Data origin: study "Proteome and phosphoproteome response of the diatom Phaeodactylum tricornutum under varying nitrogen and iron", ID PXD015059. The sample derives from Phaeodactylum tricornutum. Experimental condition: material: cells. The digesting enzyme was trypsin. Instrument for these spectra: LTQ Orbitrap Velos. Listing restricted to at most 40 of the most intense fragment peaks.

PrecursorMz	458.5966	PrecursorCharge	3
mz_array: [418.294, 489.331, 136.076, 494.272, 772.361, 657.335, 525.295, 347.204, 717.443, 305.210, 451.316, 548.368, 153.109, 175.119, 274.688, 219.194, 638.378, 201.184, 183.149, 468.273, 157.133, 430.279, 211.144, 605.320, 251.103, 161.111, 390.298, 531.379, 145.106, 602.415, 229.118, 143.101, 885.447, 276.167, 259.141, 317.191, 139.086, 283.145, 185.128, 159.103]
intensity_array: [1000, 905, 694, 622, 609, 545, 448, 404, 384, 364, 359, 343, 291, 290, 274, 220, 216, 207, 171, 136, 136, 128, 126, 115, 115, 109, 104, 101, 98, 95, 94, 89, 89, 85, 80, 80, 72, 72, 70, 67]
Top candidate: (+304.21)-LALDYFATR (prob. 99%)
Share of listed intensity explained: 63%; Cleavages seen: 8 of 8; Measured neutral mass: 1372.768 Da
Peak labels:
* 418.294 = b1
* 489.331 = b2
* 136.076 = Imm-Y
* 494.272 = y4
* 772.361 = y6
* 657.335 = y5
* 347.204 = y3
* 717.443 = b4
* 305.210 = tag ion
* 175.119 = y1
* 157.133 = AL-CO internal
* 390.298 = a1
* 602.415 = b3
* 229.118 = LD internal
* 885.447 = y7
* 276.167 = y2
* 259.141 = y2-NH3
* 185.128 = AL internal